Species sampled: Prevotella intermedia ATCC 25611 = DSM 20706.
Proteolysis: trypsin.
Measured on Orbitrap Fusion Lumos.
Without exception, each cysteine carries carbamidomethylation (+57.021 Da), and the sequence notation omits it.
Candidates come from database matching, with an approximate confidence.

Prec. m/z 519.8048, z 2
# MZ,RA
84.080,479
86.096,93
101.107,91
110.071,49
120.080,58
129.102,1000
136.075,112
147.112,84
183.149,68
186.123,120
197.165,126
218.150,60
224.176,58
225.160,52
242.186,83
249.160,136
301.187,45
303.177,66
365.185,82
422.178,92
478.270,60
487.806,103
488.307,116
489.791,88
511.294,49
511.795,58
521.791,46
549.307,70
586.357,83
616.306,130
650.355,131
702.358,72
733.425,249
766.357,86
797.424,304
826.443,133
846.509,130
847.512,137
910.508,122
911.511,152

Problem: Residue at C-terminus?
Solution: Lysine, i.e. K.

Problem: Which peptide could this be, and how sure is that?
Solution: KLFTALM(ox)AK
Reliability: firm

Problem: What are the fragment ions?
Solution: 129.102 is y1-H2O | 84.080 is immonium K-NH3 | 797.424 is y7 | 733.425 is y7-CH4SO | 847.512 is y8-CH4SO isotope | 650.355 is y6 | 846.509 is y8-CH4SO | 910.508 is y8 | 488.307 is parent-CH4SO++ isotope | 487.806 is parent-CH4SO++ | 86.096 is immonium L/I | 101.107 is a1 | 147.112 is y1 | 586.357 is y6-CH4SO | 242.186 is b2 | 365.185 is y3 | 549.307 is y5 | 478.270 is y4 | 218.150 is y2 | 120.080 is immonium F | 224.176 is b2-H2O | 511.795 is parent-NH3++ isotope | 225.160 is b2-NH3 | 511.294 is parent-NH3++ | 301.187 is y3-CH4SO

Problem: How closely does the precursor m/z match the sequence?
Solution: Taking 519.8044 as the calculated m/z, the error equals +0.7 ppm.